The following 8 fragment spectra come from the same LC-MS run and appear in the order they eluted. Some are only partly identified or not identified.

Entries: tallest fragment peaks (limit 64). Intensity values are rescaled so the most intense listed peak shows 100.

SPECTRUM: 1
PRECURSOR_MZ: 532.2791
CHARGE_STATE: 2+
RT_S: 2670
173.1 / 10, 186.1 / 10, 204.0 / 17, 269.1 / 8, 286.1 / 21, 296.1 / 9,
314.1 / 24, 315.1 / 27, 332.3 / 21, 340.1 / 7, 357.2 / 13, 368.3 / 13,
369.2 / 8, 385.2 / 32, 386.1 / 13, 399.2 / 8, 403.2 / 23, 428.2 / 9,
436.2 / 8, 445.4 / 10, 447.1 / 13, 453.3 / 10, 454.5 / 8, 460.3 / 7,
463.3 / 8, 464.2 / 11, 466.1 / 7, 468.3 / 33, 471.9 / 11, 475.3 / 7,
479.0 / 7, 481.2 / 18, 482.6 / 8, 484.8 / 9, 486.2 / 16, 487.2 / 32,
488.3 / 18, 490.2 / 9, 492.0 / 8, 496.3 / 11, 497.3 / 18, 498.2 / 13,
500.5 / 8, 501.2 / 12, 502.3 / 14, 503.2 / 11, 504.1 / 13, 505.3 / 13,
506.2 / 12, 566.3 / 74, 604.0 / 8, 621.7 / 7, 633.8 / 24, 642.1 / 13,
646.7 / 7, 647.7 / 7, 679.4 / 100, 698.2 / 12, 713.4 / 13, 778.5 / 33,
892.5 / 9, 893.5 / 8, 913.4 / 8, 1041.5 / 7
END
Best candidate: NGNVLYS(+27.99)IR (confidence 85%); or other (confidence 15%)
Modifications: formylation on S7 | Formula: C46H74N14O15 | Theoretical neutral mass: 1062.5458 Da
Peak identities: [(403.2, "y3 +S(+27.99)IR"), (566.3, "y4 +Y"), (679.4, "y5 +L"), (340.1, "y5^2"), (778.5, "y6 +V"), (892.5, "y7 +N"), (475.3, "y8^2 +G"), (286.1, "b3 +NGN"), (385.2, "b4 +V"), (269.1, "b3-NH3"), (481.2, "b5-NH3"), (357.2, "a4")]

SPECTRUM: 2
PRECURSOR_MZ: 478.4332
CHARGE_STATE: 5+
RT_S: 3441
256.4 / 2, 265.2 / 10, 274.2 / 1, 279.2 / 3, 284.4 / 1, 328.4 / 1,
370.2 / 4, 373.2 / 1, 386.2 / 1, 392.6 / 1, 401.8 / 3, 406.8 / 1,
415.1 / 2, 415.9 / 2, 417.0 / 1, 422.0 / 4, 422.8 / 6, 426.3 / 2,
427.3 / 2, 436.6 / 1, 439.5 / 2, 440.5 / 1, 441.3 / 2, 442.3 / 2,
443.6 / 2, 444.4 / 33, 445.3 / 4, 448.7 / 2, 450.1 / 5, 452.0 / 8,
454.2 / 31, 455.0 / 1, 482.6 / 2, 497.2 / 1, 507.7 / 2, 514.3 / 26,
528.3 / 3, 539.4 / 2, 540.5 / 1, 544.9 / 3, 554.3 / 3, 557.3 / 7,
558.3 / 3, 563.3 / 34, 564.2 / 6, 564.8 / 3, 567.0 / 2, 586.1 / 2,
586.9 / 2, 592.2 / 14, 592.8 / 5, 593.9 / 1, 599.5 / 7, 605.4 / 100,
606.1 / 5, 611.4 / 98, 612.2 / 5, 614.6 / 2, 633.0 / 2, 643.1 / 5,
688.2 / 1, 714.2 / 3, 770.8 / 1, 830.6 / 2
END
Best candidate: DKEALGSFIYHLC(+57.02)N(+0.98)GKDTYR (confidence 95%)
Modifications: carbamidomethylation on C13 and deamidation on N14 | Formula: C105H158N28O34S | Theoretical neutral mass: 2387.1216 Da
Peak identities: [(554.3, "y4"), (633.0, "y10^2"), (514.3, "y12^3 +IY"), (592.2, "y14^3 +SF"), (611.4, "y15^3 +G"), (444.4, "b4"), (557.3, "b5 +L"), (614.6, "b6 +G"), (445.3, "b4 13C"), (558.3, "b5 13C")]

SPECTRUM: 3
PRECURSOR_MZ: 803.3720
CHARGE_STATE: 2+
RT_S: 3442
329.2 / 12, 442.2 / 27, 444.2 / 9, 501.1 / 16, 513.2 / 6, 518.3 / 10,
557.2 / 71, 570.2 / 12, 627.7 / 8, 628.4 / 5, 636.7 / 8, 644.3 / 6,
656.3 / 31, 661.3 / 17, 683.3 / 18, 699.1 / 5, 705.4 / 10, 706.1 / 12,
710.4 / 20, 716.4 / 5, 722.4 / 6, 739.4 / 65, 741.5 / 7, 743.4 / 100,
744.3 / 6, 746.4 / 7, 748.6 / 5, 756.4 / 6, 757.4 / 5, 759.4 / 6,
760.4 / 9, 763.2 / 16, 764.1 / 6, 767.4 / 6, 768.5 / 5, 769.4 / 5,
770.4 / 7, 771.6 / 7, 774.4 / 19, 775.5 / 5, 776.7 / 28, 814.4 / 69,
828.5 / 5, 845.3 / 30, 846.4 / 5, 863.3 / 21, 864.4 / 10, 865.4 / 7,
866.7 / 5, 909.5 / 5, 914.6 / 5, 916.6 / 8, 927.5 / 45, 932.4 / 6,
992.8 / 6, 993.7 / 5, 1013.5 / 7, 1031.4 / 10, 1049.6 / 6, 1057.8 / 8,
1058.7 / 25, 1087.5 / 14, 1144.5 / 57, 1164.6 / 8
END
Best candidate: EGFQGC(+57.02)LASVDLN(-17.03)GR (confidence 70%); or other (confidence 30%)
Peak identities: [(329.2, "y3 +N(-17.03)GR"), (442.2, "y4 +L"), (557.2, "y5 +D"), (656.3, "y6 +V"), (743.4, "y7 +S"), (814.4, "y8 +A"), (927.5, "y9 +L"), (1087.5, "y10 +C(+57.02)"), (1144.5, "y11 +G"), (710.4, "y13^2 +FQ"), (863.3, "b8"), (1049.6, "b10 +SV"), (1164.6, "b11 +D"), (909.5, "y9-H2O"), (444.2, "b4-H2O"), (501.1, "b5-H2O"), (661.3, "b6-H2O"), (774.4, "b7-H2O"), (845.3, "b8-H2O"), (932.4, "b9-H2O"), (1031.4, "b10-H2O"), (744.3, "y7 13C"), (775.5, "b7-H2O 13C"), (864.4, "b8 13C")]

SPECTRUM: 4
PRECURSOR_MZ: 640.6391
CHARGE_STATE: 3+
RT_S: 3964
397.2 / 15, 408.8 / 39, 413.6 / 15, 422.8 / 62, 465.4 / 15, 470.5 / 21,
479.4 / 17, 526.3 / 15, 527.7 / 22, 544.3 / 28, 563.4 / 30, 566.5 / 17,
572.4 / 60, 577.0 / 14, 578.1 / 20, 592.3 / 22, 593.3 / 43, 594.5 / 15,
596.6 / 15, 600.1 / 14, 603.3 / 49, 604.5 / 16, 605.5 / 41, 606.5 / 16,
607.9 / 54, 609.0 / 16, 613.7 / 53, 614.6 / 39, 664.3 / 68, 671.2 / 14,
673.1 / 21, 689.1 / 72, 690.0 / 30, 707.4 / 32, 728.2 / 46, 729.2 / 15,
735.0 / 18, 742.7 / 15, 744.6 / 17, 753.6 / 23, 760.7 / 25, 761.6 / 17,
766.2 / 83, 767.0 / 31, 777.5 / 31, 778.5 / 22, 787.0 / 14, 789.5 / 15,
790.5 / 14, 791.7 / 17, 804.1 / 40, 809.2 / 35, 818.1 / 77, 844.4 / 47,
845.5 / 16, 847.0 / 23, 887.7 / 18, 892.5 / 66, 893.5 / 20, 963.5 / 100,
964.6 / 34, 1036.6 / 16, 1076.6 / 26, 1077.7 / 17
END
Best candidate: (+27.99)-EKEEYHLADLASLMDK (confidence 70%); or EK(+27.99)EEYHLADLASLMDK (confidence 10%); or other (confidence 20%)
Peak identities, assuming the first: [(593.3, "y5"), (777.5, "y7 +LA"), (892.5, "y8 +D"), (963.5, "y9 +A"), (1076.6, "y10 +L"), (689.1, "y12^2 +YH"), (753.6, "y13^2 +E"), (818.1, "y14^2 +E"), (544.3, "b4"), (844.4, "b6 +YH"), (422.8, "b6^2"), (479.4, "b7^2 +L"), (572.4, "b9^2 +AD"), (887.7, "b15^2"), (397.2, "b3-H2O"), (526.3, "b4-H2O"), (563.4, "b9-H2O^2"), (664.3, "y6 or b11^2"), (594.5, "y5 13C"), (845.5, "b6 13C"), (893.5, "y8 13C"), (964.6, "y9 13C"), (1077.7, "y10 13C")]

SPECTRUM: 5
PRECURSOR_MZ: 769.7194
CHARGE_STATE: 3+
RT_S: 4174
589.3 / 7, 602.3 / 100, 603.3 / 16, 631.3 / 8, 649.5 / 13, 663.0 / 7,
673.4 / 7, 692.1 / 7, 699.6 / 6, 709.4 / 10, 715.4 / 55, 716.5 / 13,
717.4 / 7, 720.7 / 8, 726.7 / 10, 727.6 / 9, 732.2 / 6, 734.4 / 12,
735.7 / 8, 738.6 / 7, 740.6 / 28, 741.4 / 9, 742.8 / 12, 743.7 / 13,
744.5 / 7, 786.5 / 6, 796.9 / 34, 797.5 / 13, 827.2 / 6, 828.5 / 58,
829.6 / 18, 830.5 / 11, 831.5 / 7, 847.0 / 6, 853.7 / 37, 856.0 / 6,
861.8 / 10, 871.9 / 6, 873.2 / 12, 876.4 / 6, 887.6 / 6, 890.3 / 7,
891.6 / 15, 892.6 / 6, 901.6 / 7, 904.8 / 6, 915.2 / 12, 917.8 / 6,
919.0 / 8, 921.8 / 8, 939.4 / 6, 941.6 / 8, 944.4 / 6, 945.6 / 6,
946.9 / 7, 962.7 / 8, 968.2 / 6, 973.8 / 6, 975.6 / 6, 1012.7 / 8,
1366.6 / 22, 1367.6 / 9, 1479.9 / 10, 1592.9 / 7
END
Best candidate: no reliable match

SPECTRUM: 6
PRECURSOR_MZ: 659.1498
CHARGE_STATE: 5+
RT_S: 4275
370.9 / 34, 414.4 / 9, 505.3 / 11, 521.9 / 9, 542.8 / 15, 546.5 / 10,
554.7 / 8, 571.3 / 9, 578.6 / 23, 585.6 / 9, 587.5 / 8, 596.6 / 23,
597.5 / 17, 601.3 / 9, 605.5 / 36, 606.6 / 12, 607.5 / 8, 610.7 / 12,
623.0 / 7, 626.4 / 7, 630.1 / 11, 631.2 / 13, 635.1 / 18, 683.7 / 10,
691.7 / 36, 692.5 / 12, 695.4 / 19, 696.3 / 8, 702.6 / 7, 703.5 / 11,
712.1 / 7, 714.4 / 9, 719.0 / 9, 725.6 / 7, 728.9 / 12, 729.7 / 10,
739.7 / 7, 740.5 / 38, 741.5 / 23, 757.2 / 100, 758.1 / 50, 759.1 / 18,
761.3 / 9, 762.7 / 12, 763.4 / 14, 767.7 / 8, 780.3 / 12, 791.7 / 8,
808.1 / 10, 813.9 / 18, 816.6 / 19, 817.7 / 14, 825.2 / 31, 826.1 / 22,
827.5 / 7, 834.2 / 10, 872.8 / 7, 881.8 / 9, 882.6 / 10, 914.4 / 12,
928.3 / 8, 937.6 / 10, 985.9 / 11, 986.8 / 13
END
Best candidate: none found

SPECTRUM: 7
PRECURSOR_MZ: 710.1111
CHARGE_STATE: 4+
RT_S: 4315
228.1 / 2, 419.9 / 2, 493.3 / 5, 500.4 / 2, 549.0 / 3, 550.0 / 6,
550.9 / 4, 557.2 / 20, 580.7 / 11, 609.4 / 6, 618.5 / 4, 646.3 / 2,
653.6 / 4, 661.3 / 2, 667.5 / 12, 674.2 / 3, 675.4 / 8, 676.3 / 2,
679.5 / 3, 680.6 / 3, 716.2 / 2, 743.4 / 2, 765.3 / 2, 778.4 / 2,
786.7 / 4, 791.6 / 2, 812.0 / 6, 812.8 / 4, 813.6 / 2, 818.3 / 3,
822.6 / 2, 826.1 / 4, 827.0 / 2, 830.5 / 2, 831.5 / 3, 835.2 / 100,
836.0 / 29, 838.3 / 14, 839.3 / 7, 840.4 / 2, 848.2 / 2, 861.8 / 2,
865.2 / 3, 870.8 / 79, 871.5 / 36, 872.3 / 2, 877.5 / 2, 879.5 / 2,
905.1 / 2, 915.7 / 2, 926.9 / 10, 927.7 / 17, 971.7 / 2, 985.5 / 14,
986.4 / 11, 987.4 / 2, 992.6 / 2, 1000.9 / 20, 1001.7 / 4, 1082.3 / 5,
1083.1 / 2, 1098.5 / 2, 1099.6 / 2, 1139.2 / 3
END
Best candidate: VQC(+71.04)C(+57.02)LYFIAPSGHGLKPLDIEFMK (confidence 70%); or other (confidence 30%)
Peak identities: [(667.5, "y5"), (992.6, "y8 +PLD"), (786.7, "y14^2"), (835.2, "y15^2 +P"), (557.2, "y15^3"), (870.8, "y16^2 +A"), (580.7, "y16^3"), (926.9, "y17^2 +I"), (618.5, "y17^3"), (1000.9, "y18^2 +F"), (1082.3, "y19^2 +Y"), (675.4, "b5"), (838.3, "b6 +Y"), (985.5, "b7 +F"), (826.1, "y15-H2O^2"), (676.3, "b5 13C"), (839.3, "b6 13C"), (986.4, "b7 13C")]

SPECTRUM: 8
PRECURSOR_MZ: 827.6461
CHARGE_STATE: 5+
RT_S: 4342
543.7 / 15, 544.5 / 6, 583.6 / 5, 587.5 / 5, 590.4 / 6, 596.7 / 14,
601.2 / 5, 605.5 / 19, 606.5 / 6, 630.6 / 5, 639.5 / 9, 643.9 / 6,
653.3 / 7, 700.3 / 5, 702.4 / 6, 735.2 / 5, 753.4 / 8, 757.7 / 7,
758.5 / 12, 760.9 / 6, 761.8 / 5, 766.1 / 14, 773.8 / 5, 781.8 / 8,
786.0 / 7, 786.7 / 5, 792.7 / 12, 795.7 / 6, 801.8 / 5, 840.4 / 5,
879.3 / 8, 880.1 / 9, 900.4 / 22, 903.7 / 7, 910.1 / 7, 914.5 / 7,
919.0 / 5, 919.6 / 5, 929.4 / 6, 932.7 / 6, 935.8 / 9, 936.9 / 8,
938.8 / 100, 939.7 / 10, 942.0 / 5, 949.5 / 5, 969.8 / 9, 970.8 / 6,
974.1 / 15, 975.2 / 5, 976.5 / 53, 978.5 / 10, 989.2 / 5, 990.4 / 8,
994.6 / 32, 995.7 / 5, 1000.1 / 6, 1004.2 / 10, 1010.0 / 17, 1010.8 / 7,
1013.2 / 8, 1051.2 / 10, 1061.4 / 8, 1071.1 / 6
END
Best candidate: none found

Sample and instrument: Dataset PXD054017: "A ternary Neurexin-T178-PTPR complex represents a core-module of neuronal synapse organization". Species in the dataset: Mus musculus and Rattus norvegicus. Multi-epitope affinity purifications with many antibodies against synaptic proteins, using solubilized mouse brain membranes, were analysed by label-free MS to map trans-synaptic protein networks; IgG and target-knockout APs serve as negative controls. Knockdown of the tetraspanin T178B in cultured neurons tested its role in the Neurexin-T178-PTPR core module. The sample: material: brain membrane fraction; treatment: affinity purification with anti-NRX1-3; method: Orbitrap Elite, CID top10. Cleaved with trypsin. Expect fragment mass errors of up to 0.5 m/z.